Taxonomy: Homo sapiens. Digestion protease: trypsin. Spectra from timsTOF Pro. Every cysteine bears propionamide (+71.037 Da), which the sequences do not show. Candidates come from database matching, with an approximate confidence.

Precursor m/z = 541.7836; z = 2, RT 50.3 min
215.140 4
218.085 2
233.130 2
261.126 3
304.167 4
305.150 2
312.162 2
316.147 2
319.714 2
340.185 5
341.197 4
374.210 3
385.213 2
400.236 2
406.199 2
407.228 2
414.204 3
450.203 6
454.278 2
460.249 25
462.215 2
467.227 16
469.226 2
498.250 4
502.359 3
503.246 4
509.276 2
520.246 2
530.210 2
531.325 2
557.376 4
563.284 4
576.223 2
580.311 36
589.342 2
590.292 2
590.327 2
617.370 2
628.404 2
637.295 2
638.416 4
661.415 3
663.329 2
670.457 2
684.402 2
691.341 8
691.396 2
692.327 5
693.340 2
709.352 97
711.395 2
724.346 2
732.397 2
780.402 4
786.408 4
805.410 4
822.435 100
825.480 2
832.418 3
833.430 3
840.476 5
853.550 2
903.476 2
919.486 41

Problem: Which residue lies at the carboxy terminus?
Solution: R, arginine.

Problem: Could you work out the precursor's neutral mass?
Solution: Neutral mass = 2 × (m/z − 1.00728) = 1081.553 Da.

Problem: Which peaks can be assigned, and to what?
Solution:
m/z 304.167: y2
m/z 467.227: y3
m/z 580.311: y4
m/z 709.352: y5
m/z 822.435: y6
m/z 919.486: y7
m/z 460.249: y7²⁺
m/z 261.126: b2
m/z 374.210: b3
m/z 503.246: b4
m/z 450.203: y3-NH3
m/z 563.284: y4-NH3
m/z 691.341: y5-H2O
m/z 692.327: y5-NH3
m/z 805.410: y6-NH3
m/z 233.130: a2
m/z 340.185: int. PLE
m/z 406.199: int. ELY

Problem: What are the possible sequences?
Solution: YPLELYER
Confidence: 0.99
Lower-ranked matches: none close

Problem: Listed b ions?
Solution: b2, b3 and b4.

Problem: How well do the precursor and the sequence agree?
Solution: The calculated value is m/z 541.7795, and the resulting error is +7.6 ppm.

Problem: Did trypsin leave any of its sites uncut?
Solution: No missed sites.

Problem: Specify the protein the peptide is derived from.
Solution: Protein kinase C gamma type (PRKCG, P05129), residues 307 to 314.